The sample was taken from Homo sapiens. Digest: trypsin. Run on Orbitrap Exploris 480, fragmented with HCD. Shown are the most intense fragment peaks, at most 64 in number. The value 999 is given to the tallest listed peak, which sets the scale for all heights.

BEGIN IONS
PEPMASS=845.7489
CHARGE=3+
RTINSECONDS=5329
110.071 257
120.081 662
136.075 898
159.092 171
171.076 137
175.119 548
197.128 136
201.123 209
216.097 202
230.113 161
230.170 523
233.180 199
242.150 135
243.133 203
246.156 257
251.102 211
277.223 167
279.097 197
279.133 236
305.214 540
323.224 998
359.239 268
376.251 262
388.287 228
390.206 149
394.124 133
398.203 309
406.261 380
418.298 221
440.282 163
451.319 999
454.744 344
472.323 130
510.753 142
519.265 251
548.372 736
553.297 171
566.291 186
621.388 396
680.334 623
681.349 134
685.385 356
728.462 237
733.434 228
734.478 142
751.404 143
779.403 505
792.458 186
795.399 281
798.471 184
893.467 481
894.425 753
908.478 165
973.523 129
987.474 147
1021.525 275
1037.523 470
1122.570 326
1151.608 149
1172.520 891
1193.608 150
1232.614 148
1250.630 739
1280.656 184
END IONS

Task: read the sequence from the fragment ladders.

The precursor at m/z 845.7489 with charge 3+ has a neutral mass of 2534.225 Da.

Start at 19.018 (water plus a proton) and follow the y series from the C-terminus:
y1 175.119: +156.101 = R
y2 246.156: +71.037 = A
y3 359.239: +113.083 = L/I
y4 472.323: +113.084 = L/I
y6 733.434: +261.111 = possibly F + N
y7 893.467: +160.033 = C(+57.02)
y8 1021.525: +128.058 = Q
y9 1122.570: +101.045 = T
y10 1193.608: +71.038 = A
y11 1250.630: +57.022 = G
Step from the last y ion to MH+: 1284.60 = a stretch that the mass alone does not identify

Stepping through the b ions from the N-terminus, beginning from a proton (1.007):
b1 406.261: +405.254 = T with the terminal +304.21
b2 566.291: +160.030 = C(+57.02)
b3 680.334: +114.043 = N
b4 779.403: +99.069 = V
b5 894.425: +115.022 = D
b7 1172.520: +278.095 = possibly D + Y, or F + M, or M + M(+15.99)

Given the precursor mass, the b ion at 1172.520 and the y ion at 1250.630 break bonds that are 113.09 apart: L/I

These singly charged ions give only part of the sequence: [TMTpro]-TC[Carbamidomethyl]NVD<gap 278.095>LGATQC[Carbamidomethyl]<gap 261.111>LLAR. Mass does not tell L from I, so L stands for either.

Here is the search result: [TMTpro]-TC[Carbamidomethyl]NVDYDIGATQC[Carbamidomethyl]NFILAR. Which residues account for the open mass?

278.095: YD, 278.090 by calculation
261.111: NF, 261.111 by calculation
Whole peptide: calculated 2534.222 Da, measured 2534.225.

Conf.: confident, 99%
Assigned peaks: {"imm. F": 120.08, "imm. Y": 136.08, "y1+": 175.12, "internal TQ": 230.11, "internal IGA": 242.15, "y2+": 246.16, "internal DY-CO": 251.10, "internal DY": 279.10, "tag ion": 305.21, "y3+": 359.24, "internal DYD": 394.12, "b1+": 406.26, "y4+": 472.32, "b2+": 566.29, "b3+": 680.33, "y6+": 733.43, "a4+": 751.40, "b4+": 779.40, "y7+": 893.47, "b5+": 894.43, "y8+": 1021.53, "y9+": 1122.57, "b7+": 1172.52, "y10+": 1193.61, "y11-H2O+": 1232.61, "y11+": 1250.63}